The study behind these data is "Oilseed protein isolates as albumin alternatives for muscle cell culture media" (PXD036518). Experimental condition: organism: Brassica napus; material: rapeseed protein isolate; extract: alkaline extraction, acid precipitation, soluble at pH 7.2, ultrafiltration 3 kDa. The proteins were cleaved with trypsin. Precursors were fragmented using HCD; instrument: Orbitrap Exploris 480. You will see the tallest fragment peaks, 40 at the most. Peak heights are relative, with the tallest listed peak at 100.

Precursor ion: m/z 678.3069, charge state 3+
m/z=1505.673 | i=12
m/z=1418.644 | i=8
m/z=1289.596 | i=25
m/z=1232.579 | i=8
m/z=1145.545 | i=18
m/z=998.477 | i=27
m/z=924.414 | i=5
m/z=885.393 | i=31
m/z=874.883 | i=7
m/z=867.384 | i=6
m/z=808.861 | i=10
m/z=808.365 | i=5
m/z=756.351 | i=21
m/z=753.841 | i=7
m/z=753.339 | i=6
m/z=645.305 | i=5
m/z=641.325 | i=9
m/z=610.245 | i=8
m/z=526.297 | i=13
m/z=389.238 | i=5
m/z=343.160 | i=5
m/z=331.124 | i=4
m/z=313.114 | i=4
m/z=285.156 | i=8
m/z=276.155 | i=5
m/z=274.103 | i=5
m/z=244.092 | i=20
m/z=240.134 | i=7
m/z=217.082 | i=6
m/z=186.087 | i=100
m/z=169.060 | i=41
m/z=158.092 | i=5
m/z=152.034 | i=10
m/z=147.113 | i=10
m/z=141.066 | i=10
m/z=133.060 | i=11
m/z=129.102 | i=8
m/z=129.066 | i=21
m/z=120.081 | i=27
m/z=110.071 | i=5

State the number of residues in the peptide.
The peptide has 18 residues.

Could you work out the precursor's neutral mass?
2031.899 Da, where the mass equals 3 times (m/z − 1.00728).

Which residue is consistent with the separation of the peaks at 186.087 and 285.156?
The residue mass of valine (V) is 99.068, which matches the gap of 99.069.

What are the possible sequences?
GQVDQSEGSFLEDDHLEK
Chance of being right: 0.99

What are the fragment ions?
{"110.071": "immonium H", "120.081": "immonium F", "129.102": "y1-H2O", "147.113": "y1", "158.092": "a2", "169.060": "b2-NH3", "186.087": "b2", "217.082": "int(SE)", "244.092": "int(DQ)", "274.103": "int(SEG)", "276.155": "y2", "285.156": "b3", "313.114": "int(DQS-H2O)", "331.124": "int(DQS)", "343.160": "int(QVD)", "389.238": "y3", "526.297": "y4", "641.325": "y5", "645.305": "y11^2", "753.339": "y13^2", "753.841": "y13^2 iso1", "756.351": "y6", "808.365": "y14-H2O^2", "808.861": "y14-NH3^2", "867.384": "y7-H2O", "874.883": "y15^2", "885.393": "y7", "924.414": "y16^2", "998.477": "y8", "1145.545": "y9", "1232.579": "y10", "1289.596": "y11", "1418.644": "y12", "1505.673": "y13"}

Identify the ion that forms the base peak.
m/z 186.087 represents b2, namely the first 2 residues (GQ), charge 1+.

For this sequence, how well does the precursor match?
Calc. m/z 678.3080, error -1.6 ppm.